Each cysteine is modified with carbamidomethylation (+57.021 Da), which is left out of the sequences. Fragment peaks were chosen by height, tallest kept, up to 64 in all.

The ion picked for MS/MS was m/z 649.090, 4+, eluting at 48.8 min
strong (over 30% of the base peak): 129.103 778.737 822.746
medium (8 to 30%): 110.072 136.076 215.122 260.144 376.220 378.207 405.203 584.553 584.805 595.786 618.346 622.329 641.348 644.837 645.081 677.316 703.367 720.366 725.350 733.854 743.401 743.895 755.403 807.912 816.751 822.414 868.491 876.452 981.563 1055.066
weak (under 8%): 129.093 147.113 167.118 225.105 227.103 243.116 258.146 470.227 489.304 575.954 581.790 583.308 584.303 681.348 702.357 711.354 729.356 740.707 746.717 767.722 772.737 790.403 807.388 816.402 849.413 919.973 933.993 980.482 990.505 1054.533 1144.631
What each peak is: 147.113: y1, 376.220: y3, 489.304: y4, 618.346: y5, 755.403: y6, 378.207: y6^2+, 868.491: y7, 981.563: y8, 1144.631: y9, 641.348: y10^2+, 743.401: y12^2+, 807.912: y13^2+, 876.452: y14^2+, 622.329: y15^3+, 990.505: y16^2+, 1054.533: y17^2+, 703.367: y17^3+, 778.737: y19^3+, 584.303: y19^4+, 822.414: y20^3+, 260.144: b2, 729.356: b6, 725.350: b12^2+, 575.954: b14^3+, 919.973: b15^2+, 702.357: b17^3+, 816.402: b20^3+, 129.103: y1-H2O, 258.146: y2-NH3, 243.116: b2-NH3, 711.354: b6-H2O, 644.837: parent-NH3^4+, 227.103: PE internal, 470.227: PEKD internal, 583.308: PEKDL internal, 720.366: PEKDLH internal, 110.072: H immonium, 136.076: Y immonium, 584.553: y19^4+ M+1, 584.805: y19^4+ M+2, 743.895: y12^2+ M+1, 822.746: y20^3+ M+1
Peptide: KMPEKDLHEGFHYIIHELTQK
Confidence: 99%
Mods: none
Formula: C118H181N31O33S
Explained intensity: 78%
Organism: Homo sapiens
Observed mass: 2592.331 Da
Stretches of unproven order: P3-E4, G10-F11, T19-Q20

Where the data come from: Sample species: Homo sapiens. Protein cleavage by trypsin. The spectra were recorded with HCD fragmentation.